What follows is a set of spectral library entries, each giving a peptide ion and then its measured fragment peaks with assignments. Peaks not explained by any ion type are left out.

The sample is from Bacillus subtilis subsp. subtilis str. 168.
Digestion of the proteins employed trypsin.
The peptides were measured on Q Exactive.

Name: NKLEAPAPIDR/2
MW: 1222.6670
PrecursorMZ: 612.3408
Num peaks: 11
175.120 45 y1+
225.135 9 b2-H2O+
226.119 59 b2-NH3+
243.146 46 b2+
338.218 23 b3-H2O+
339.203 18 b3-NH3+
356.229 40 b3+
668.373 100 y6+
739.413 60 y7+
868.446 84 y8+
981.537 83 y9+
Estimated confidence: 0.99

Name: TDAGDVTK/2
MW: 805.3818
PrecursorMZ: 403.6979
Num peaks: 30
101.072 9 AG-CO internal
129.066 44 AG internal
129.103 54 y1-H2O+
130.087 36 y1-NH3+
145.061 6 GD-CO internal
147.113 66 y1+
159.077 10 DA-CO internal
173.056 14 GD internal
173.129 27 VT-CO internal
187.072 6 DA internal
189.087 75 a2+
199.072 12 b2-H2O+
201.124 13 VT internal
217.082 91 b2+
230.151 11 y2-H2O+
244.093 27 DAG internal
248.161 77 y2+
270.108 4 b3-H2O+
272.125 5 GDV internal
343.163 5 AGDV internal
347.229 27 y3+
359.120 15 DAGD internal
373.173 6 GDVT internal
460.170 4 b5+
462.259 4 y4+
519.279 38 y5+
590.316 100 y6+
687.332 6 y7-H2O+
688.321 3 y7-NH3+
705.341 48 y7+
Estimated confidence: 0.99

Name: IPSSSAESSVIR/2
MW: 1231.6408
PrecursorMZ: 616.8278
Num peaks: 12
102.055 7 immonium E
175.119 27 y1+
183.150 19 a2+
211.145 19 b2+
561.339 17 y5+
690.378 26 y6+
761.410 19 y7+
848.451 22 y8+
935.475 56 y9+
1004.498 7 y10-H2O+
1022.511 100 y10+
1119.563 49 y11+
Estimated confidence: 0.99